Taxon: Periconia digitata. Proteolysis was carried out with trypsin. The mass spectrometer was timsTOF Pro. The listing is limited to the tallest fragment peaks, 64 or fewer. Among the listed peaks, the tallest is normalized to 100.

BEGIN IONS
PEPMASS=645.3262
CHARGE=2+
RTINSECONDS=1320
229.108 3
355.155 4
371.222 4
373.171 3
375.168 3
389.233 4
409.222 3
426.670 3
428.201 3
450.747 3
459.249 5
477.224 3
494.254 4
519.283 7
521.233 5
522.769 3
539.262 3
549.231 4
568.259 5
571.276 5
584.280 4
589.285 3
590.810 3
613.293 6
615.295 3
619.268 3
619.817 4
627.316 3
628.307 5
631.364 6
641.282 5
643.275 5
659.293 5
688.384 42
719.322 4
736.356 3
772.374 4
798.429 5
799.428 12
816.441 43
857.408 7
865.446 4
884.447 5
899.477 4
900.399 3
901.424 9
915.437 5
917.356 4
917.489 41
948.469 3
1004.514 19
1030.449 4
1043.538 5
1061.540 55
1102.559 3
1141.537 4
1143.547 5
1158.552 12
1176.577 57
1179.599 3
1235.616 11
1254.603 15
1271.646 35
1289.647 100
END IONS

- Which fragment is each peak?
  1289.647  precursor
1176.577  y11
1061.540  y10
816.441  y7
688.384  y6
917.489  y8
1004.514  y9
799.428  y7-NH3
1158.552  y11-H2O
901.424  b9
631.364  y5
659.293  b7
459.249  y8(2+)
641.282  b7-H2O
798.429  y7-H2O
1143.547  b11
1043.538  y10-H2O
772.374  b8
494.254  y9-NH3(2+)
1030.449  b10
389.233  y3
899.477  y8-H2O
371.222  y3-H2O
355.155  b4-H2O
373.171  b4
522.769  y10-NH3(2+)

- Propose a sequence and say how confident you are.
  1. LDGSTQGLEELK	high, 99%

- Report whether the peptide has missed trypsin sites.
  It has none.

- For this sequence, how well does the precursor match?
  Calc. m/z 645.3328, error -10.2 ppm.